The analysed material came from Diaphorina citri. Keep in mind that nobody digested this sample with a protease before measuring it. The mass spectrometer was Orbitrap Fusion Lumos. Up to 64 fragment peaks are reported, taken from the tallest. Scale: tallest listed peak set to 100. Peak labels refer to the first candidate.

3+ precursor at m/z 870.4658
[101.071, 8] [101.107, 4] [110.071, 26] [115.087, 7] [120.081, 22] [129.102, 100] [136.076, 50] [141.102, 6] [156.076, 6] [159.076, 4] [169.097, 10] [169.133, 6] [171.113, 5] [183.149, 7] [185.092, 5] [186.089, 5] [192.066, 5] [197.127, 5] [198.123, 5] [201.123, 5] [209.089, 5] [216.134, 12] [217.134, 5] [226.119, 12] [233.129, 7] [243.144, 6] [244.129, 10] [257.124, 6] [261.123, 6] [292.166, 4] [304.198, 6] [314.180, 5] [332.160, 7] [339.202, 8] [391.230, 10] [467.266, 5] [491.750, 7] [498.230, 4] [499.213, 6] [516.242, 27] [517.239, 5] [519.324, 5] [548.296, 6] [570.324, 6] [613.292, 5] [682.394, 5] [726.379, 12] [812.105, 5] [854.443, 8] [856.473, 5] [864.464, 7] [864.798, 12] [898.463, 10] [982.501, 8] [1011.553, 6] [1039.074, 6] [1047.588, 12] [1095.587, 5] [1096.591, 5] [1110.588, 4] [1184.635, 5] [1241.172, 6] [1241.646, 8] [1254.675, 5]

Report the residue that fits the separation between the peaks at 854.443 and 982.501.
The gap equals 128.058 and corresponds to glutamine (Q), which has a residue mass of 128.059.

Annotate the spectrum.
304.198 y(3), 391.230 y(4), 519.324 y(5), 682.394 y(6), 898.463 y(8), 1011.553 y(9), 570.324 y(10)++, 1254.675 y(11), 1047.588 y(18)++, 1241.172 y(22)++, 243.144 b(2), 314.180 b(3), 516.242 b(5), 613.292 b(6), 726.379 b(7), 854.443 b(8), 982.501 b(9), 491.750 b(9)++, 1095.587 b(10), 548.296 b(10)++, 856.473 b(15)++, 1039.074 y(18)-NH3++, 1096.591 y(19)-NH3++, 226.119 b(2)-NH3, 498.230 b(5)-H2O, 499.213 b(5)-NH3, 101.107 a(1), 864.464 precursor-H2O+++, 864.798 precursor-NH3+++, 159.076 int AS, 186.089 int NA, 198.123 int KS-H2O, 201.123 int LS, 216.134 int KS, 244.129 int DK, 257.124 int QQ, 292.166 int YK, 339.202 int PIQ, 101.071 immonium Q, 120.081 immonium F, 136.076 immonium Y

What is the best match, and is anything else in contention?
KNASDPIQQLFLDKLSEYKSKSA-[Amidated] (near certain)

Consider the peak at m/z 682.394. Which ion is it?
The peak at m/z 682.394 is assigned to y(6), which represents the last 6 residues (YKSKSA), charge 1+.

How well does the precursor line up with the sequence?
The mass error is -4.0 ppm, as the calculated m/z is 870.4693.

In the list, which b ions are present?
b2, b3, b5, b6, b7, b8, b9, b10 and b15.